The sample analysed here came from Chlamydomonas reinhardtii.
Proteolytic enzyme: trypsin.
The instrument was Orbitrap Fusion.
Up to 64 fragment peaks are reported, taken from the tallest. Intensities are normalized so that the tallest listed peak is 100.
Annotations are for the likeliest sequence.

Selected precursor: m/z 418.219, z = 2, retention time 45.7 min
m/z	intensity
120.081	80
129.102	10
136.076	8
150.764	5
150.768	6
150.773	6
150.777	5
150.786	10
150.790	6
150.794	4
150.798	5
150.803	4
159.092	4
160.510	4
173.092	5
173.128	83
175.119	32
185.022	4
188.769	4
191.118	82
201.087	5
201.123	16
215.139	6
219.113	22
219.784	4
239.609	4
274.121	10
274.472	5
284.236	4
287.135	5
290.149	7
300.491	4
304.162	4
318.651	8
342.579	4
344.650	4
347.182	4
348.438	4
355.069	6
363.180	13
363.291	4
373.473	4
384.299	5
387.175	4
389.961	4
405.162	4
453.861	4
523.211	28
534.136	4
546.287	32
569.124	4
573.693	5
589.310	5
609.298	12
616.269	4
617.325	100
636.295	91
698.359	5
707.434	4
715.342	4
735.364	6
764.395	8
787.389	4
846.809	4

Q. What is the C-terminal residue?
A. Arginine, written R.

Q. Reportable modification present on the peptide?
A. No modification to report.

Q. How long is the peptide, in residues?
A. 7 residues long.

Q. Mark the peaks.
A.
* 175.119 = y1+
* 304.162 = y2+
* 546.287 = y4+
* 617.325 = y5+
* 764.395 = y6+
* 219.113 = b2+
* 290.149 = b3+
* 287.135 = y2-NH3+
* 191.118 = a2+
* 173.092 = AE-CO internal
* 201.087 = AE internal
* 120.081 = F immonium

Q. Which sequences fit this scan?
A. {"AFAEIER": 0.99}

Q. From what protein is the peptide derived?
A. Uncharacterized protein (CHLRE_16g684650v5, A8IS88), residues 93 to 99.